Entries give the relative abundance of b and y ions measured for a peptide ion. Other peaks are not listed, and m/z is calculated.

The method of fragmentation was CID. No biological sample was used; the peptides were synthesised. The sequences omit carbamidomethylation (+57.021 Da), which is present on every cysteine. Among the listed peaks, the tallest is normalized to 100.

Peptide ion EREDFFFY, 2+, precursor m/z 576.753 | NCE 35
182.08:30% = y1
286.15:2% = b2
329.15:48% = y2
412.68:2% = b6^2
415.19:1% = b3
476.22:11% = y3
486.22:50% = b7^2
530.22:4% = b4
623.29:1% = y4
677.29:16% = b5
824.36:58% = b6
867.36:1% = y6
971.43:100% = b7

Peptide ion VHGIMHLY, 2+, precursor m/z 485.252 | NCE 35
182.08:34% = y1
237.13:43% = b2
294.16:5% = b3
295.17:17% = y2
338.17:39% = b6^2
394.72:100% = b7^2
407.24:4% = b4
432.22:4% = y3
435.72:54% = y7^2
538.28:4% = b5
563.26:6% = y4
675.34:32% = b6
676.35:14% = y5
733.37:75% = y6
788.42:8% = b7

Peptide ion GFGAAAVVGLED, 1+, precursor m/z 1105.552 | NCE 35
404.19:3% = b5
475.23:7% = b6
532.26:6% = y5
574.30:19% = b7
631.33:11% = y6
673.37:29% = b8
702.37:4% = y7
730.39:12% = b9
773.40:6% = y8
843.47:50% = b10
844.44:6% = y9
901.46:11% = y10
972.51:100% = b11
1048.53:10% = y11

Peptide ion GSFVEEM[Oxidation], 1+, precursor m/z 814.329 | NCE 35
292.13:2% = b3
295.10:20% = y2
391.20:8% = b4
424.14:25% = y3
520.24:30% = b5
523.21:27% = y4
649.28:100% = b6
670.28:25% = y5
757.31:1% = y6

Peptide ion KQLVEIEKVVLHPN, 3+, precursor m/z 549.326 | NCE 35
185.63:1% = b3^2
230.11:38% = y2
235.16:2% = b4^2
240.63:1% = y4^2
257.16:1% = b2
339.70:2% = y6^2
367.17:4% = y3
370.24:2% = b3
403.75:7% = y7^2
420.74:2% = b7^2
468.27:2% = y8^2
469.31:7% = b4
480.26:7% = y4
484.79:3% = b8^2
524.81:14% = y9^2
534.33:7% = b9^2
579.32:17% = y5
583.86:4% = b10^2
589.33:3% = y10^2
598.36:8% = b5
638.87:6% = y11^2
640.40:6% = b11^2
678.39:21% = y6
695.41:26% = y12^2
708.93:71% = b12^2
711.44:7% = b6
757.46:6% = b13^2
759.44:100% = y13^2
806.49:5% = y7
840.48:12% = b7
935.53:3% = y8
968.58:3% = b8
1048.61:3% = y9